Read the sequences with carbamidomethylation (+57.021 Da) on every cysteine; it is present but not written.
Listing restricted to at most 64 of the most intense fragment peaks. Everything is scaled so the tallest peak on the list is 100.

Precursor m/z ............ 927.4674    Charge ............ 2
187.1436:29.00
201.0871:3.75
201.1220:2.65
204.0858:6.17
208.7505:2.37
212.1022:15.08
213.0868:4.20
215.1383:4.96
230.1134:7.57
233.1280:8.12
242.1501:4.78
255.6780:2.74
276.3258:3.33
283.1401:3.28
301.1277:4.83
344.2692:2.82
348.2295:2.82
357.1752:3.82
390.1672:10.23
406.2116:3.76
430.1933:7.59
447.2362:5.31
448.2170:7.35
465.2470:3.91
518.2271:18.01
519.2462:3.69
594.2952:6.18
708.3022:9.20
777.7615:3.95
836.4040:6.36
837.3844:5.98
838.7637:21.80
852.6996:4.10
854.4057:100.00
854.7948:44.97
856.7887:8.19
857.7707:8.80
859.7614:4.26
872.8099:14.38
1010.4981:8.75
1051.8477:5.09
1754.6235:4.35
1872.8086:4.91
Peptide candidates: unidentified

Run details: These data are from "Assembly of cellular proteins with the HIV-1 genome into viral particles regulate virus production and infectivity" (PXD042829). organism=Homo sapiens. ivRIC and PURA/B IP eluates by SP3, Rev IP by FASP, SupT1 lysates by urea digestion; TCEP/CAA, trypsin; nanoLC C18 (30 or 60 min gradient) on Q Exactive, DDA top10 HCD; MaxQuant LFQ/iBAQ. Cleaved with trypsin. Source instrument: Q Exactive. The software merged each recognised isotope cluster into one peak at charge 1.